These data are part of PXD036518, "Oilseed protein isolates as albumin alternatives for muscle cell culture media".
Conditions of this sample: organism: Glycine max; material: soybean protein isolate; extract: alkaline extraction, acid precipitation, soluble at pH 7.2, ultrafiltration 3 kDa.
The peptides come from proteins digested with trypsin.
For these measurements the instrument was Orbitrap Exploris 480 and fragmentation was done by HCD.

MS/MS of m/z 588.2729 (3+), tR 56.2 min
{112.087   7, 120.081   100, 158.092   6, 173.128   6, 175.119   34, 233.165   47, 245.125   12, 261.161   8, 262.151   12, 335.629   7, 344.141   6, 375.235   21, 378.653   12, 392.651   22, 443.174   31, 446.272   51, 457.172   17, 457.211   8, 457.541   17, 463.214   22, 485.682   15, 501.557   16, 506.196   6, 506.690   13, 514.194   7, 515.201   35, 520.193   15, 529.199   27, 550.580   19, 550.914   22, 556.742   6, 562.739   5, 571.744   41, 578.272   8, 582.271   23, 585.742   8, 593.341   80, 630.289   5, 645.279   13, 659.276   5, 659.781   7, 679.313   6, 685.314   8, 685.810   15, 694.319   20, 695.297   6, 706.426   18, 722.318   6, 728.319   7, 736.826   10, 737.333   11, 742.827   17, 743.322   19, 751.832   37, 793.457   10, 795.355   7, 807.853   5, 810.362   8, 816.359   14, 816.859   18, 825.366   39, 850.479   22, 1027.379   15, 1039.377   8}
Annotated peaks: no assignments
Top candidate: no peptide assigned